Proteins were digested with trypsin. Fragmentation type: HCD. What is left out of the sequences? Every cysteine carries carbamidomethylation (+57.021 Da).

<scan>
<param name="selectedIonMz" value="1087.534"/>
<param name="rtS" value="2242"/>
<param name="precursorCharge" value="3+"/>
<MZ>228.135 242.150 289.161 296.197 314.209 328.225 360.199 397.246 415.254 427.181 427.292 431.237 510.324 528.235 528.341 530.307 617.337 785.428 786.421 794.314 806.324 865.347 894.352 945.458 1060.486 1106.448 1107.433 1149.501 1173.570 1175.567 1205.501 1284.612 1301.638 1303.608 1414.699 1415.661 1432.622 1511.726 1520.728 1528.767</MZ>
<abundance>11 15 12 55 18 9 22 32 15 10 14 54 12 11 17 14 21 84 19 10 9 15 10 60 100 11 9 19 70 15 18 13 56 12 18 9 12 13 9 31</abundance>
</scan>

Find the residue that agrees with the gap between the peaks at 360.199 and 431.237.
The gap amounts to 71.038; the matching residue is alanine (A) at residue mass 71.037.

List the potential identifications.
  LSLITPDVDTYDEGNVNLQIDCPASVAANR (confidence 99%)

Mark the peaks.
228.14 internal NL, 242.15 internal LQ, 289.16 y2, 296.20 b3-H2O, 314.21 b3, 328.23 internal LIT, 360.20 y3, 415.25 internal SLIT, 427.18 internal PDVD, 427.29 b4, 431.24 y4, 510.32 b5-H2O, 528.34 b5, 530.31 y5, 617.34 y6, 785.43 y8, 945.46 y9, 1060.49 y10, 1173.57 y11, 1284.61 y12-NH3, 1301.64 y12, 1511.73 y14-NH3, 1528.77 y14

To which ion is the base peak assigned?
The signal at m/z 1060.486 is annotated y10: the last 10 residues (DCPASVAANR), charge 1+.